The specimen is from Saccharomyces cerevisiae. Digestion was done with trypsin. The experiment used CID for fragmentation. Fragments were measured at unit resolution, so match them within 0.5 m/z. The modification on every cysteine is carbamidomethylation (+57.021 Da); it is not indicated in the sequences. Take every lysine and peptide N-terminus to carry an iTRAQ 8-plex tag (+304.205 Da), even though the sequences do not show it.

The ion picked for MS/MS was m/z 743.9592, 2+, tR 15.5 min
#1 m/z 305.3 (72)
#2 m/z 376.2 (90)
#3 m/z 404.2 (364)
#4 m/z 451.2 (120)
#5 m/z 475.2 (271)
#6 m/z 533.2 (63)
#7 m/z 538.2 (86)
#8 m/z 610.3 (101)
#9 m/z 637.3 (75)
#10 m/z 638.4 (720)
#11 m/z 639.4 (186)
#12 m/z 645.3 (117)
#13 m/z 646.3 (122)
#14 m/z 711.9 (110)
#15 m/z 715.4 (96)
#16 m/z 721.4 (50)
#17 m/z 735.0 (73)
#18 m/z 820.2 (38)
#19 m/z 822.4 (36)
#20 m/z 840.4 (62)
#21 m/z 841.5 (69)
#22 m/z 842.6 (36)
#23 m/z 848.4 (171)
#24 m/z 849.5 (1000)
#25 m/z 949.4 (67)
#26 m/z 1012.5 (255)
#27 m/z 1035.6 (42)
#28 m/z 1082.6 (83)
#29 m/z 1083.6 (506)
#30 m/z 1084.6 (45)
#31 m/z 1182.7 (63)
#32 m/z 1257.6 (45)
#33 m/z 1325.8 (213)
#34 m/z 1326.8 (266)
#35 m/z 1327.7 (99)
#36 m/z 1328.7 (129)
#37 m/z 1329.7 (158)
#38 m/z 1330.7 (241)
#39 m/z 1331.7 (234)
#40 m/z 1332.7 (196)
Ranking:
* VAYPITSK 99%
PTMs: only the fixed ones
Formula: C55[13C]14H115N15[15N]2O18
Calculated monoisotopic mass: 1485.9016 Da
Precursor mass error: +1.5 ppm
Explained intensity: 58%
Backbone bonds with an ion: 6 of 7
Protein match: Endoplasmic reticulum chaperone BiP (KAR2, P16474)
Protein's organism: Saccharomyces cerevisiae
Order not fixed by the main ion series: P4-I5
Fragment annotation: 849.5 -> y5; 638.4 -> b3; 1083.6 -> y7; 404.2 -> b1; 475.2 -> b2; 1012.5 -> y6; 848.4 -> b5; 451.2 -> y1; 610.3 -> a3; 376.2 -> a1; 538.2 -> y2; 735.0 -> precursor-H2O++; 949.4 -> b6; 533.2 -> y7-H2O++; 1084.6 -> y7 iso1